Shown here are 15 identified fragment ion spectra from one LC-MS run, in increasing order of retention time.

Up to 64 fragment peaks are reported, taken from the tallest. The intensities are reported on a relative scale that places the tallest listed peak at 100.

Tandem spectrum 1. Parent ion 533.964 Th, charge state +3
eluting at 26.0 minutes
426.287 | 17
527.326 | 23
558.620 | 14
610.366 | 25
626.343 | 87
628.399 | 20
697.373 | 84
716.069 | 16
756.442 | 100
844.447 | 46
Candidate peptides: {"GRVITTQFASNIHR": "90%"}
What each peak is:
626.34  y5
697.37  y6
844.45  y7
426.29  b4
527.33  b5
756.44  b7
610.37  b6-H2O

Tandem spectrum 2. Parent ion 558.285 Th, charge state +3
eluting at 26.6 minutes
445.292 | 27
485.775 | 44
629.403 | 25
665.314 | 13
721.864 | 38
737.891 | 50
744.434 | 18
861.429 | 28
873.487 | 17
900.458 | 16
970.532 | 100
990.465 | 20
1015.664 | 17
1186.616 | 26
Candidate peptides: {"VMANADTPEDAIAARK": "90%"}
What each peak is:
445.29  y4
629.40  y6
744.43  y7
873.49  y8
970.53  y9
485.78  y9²⁺
1186.62  y11
721.86  y14²⁺

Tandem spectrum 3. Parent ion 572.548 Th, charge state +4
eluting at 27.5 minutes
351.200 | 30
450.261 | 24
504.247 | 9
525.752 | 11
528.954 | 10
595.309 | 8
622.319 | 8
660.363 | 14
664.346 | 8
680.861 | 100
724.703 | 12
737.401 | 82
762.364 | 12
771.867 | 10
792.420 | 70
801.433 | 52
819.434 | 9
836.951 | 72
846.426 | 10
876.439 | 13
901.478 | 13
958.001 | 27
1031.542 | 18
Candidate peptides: {"VSGENQAQLSEINKEKDELR": "90%"}
What each peak is:
660.36  y5
1031.54  y8
680.86  y11²⁺
737.40  y12²⁺
801.43  y13²⁺
836.95  y14²⁺
958.00  y16²⁺
792.42  y13-H2O²⁺

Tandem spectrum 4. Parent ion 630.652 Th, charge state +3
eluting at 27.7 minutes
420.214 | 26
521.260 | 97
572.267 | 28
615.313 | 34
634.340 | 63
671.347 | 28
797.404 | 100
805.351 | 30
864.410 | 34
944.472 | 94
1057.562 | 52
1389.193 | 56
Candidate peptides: {"M(ox)KEGQKDIFYITGESK": "90%"}
What each peak is:
420.21  y4
521.26  y5
634.34  y6
797.40  y7
944.47  y8
1057.56  y9

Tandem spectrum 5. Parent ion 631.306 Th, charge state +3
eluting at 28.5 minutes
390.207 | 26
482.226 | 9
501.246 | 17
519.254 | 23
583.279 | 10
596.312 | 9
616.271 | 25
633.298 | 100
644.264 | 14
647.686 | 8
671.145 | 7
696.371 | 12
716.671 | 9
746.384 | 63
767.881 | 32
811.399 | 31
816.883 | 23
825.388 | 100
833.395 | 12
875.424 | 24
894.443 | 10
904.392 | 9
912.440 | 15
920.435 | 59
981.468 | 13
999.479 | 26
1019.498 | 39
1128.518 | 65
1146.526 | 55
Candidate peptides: {"EIDSRLDTSELNESQR": "90%"}
What each peak is:
390.21  y3
519.25  y4
633.30  y5
746.38  y6
875.42  y7
767.88  y13²⁺
825.39  y14²⁺
1146.53  b10
501.25  y4-H2O
616.27  y5-NH3
816.88  y14-NH3²⁺
583.28  b5-H2O
696.37  b6-H2O
811.40  b7-H2O
912.44  b8-H2O
999.48  b9-H2O
1128.52  b10-H2O

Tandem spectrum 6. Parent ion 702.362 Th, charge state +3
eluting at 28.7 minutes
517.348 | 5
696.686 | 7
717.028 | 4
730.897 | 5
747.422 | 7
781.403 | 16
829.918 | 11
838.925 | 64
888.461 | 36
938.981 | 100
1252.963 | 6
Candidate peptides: {"EVTVDTEREADITEKIEK": "90%"}
What each peak is:
747.42  y6
730.90  y12²⁺
781.40  y13²⁺
838.93  y14²⁺
888.46  y15²⁺
938.98  y16²⁺
829.92  y14-H2O²⁺
696.69  precursor-NH3³⁺

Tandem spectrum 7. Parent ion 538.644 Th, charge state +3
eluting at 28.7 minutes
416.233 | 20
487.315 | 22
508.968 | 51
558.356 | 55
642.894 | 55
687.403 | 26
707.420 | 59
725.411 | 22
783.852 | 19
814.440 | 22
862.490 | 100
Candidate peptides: {"AEEKLKDLEAIQVK": "90%"}
What each peak is:
487.32  y4
558.36  y5
687.40  y6
642.89  y11²⁺
707.42  y12²⁺
814.44  b7
725.41  b13-H2O²⁺

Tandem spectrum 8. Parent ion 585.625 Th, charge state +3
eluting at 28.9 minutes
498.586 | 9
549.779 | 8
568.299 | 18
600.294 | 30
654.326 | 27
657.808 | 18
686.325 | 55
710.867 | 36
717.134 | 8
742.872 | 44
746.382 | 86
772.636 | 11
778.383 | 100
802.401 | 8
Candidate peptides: {"AQALGDTSSLEFM(ox)RGR": "90%"}
What each peak is:
549.78  y9²⁺
600.29  y10²⁺
657.81  y11²⁺
686.33  y12²⁺
742.87  y13²⁺
778.38  y14²⁺
568.30  y10-CH4SO²⁺
654.33  y12-CH4SO²⁺
710.87  y13-CH4SO²⁺
746.38  y14-CH4SO²⁺

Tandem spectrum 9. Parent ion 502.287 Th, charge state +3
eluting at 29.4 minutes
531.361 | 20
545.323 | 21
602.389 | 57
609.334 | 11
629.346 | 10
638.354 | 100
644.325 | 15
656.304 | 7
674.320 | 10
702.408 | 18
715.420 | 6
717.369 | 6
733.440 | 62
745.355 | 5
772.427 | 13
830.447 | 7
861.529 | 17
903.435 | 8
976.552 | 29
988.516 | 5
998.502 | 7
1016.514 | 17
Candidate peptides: {"TKADIDKMATGLIK": "99%"}
What each peak is:
602.39  y6
733.44  y7
861.53  y8
976.55  y9
545.32  y10²⁺
638.35  y12²⁺
702.41  y13²⁺
644.33  b6
772.43  b7
715.42  y7-H2O
629.35  y12-H2O²⁺

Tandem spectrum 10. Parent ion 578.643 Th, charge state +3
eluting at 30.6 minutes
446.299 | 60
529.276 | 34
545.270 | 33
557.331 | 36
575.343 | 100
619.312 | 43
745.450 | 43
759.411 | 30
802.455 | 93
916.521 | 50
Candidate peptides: {"FKEVDQANGGIESVIK": "90%"}
What each peak is:
446.30  y4
575.34  y5
745.45  y7
916.52  y9
619.31  b5
557.33  y5-H2O

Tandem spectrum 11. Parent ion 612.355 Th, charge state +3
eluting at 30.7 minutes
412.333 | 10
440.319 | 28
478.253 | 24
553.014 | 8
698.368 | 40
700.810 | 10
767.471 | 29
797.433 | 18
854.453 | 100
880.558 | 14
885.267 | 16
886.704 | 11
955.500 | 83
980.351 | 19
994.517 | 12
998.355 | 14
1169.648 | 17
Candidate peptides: {"KLVVPETLTGGESVHLR": "90%"}
What each peak is:
797.43  y7
854.45  y8
955.50  y9
478.25  y9²⁺
1169.65  y11
698.37  y13²⁺
440.32  b4
767.47  b7
880.56  b8
412.33  a4

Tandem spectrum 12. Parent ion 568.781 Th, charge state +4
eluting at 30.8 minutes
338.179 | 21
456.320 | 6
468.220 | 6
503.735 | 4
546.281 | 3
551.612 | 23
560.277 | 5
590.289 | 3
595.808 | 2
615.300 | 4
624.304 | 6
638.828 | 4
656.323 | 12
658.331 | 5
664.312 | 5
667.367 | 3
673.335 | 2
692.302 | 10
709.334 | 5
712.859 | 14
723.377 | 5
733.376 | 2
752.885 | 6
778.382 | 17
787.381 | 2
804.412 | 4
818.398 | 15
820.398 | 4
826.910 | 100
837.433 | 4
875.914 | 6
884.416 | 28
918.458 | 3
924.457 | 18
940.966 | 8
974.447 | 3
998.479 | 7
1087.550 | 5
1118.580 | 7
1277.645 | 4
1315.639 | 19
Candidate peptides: {"IYDIDPMLNSHRNHLDYR": "90%"}
What each peak is:
338.18  y2
656.32  y10²⁺
712.86  y11²⁺
778.38  y12²⁺
826.91  y13²⁺
551.61  y13³⁺
884.42  y14²⁺
940.97  y15²⁺
998.48  y16²⁺
590.29  y9-H2O²⁺
818.40  y13-NH3²⁺
875.91  y14-NH3²⁺

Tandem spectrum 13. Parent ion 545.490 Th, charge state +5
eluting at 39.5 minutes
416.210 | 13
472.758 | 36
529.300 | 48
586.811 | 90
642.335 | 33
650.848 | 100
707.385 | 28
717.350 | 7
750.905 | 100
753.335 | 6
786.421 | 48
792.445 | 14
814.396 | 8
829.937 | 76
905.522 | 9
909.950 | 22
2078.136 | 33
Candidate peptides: {"LKQQFFLC(cam)SASLQDIISRFHER": "99%"}
What each peak is:
416.21  y6²⁺
472.76  y7²⁺
529.30  y8²⁺
586.81  y9²⁺
650.85  y10²⁺
707.39  y11²⁺
750.91  y12²⁺
786.42  y13²⁺
829.94  y14²⁺
909.95  y15²⁺
792.45  b6
905.52  b7
814.40  y6-NH3
642.34  y10-NH3²⁺

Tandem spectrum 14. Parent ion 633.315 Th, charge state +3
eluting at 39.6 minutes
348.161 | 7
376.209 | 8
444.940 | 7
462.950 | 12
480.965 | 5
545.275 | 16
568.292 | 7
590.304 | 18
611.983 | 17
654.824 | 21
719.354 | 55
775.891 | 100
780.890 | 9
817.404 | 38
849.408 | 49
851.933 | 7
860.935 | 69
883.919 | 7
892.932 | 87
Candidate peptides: {"LSM(ox)LEEIEREFEAASK": "90%"}
What each peak is:
590.30  y10²⁺
654.82  y11²⁺
719.35  y12²⁺
775.89  y13²⁺
849.41  y14²⁺
892.93  y15²⁺
348.16  b3
817.40  y14-CH4SO²⁺
883.92  y15-H2O²⁺
611.98  precursor-CH4SO³⁺

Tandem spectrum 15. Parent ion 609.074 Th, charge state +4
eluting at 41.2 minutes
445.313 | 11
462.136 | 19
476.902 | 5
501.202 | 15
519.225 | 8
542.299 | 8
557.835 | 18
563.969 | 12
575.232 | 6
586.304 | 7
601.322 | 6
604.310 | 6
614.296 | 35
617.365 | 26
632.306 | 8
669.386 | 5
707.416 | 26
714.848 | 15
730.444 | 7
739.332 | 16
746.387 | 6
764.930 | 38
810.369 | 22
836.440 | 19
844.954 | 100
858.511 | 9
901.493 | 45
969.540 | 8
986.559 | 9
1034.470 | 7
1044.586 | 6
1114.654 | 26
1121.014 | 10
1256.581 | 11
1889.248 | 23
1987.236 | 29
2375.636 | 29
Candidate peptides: {"QEFNLLC(cam)DWIKQQLGDKVAK": "99%"}
What each peak is:
445.31  y4
617.37  y6
730.44  y7
858.51  y8
986.56  y9
1114.65  y10
557.84  y10²⁺
707.42  y12²⁺
764.93  y13²⁺
844.95  y14²⁺
901.49  y15²⁺
601.32  y15³⁺
519.23  b4
632.31  b5
969.54  y9-NH3
836.44  y14-NH3²⁺
501.20  b4-H2O
614.30  b5-H2O
604.31  a5
575.23  int. LC(cam)DW

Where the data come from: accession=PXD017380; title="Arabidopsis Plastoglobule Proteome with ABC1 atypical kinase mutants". Taxonomy: Arabidopsis thaliana. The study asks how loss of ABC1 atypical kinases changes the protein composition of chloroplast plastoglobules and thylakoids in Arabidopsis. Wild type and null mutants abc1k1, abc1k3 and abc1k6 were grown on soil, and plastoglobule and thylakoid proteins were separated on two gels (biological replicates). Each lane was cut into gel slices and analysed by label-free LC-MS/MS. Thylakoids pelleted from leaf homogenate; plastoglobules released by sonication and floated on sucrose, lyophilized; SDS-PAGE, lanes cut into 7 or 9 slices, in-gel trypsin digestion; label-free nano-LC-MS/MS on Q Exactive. Experimental condition: strain: Col-0; time: 2.5 weeks growth; medium: soil, 16 hour photoperiod. Enzyme used for proteolysis: trypsin. What were the spectra measured on? Q Exactive.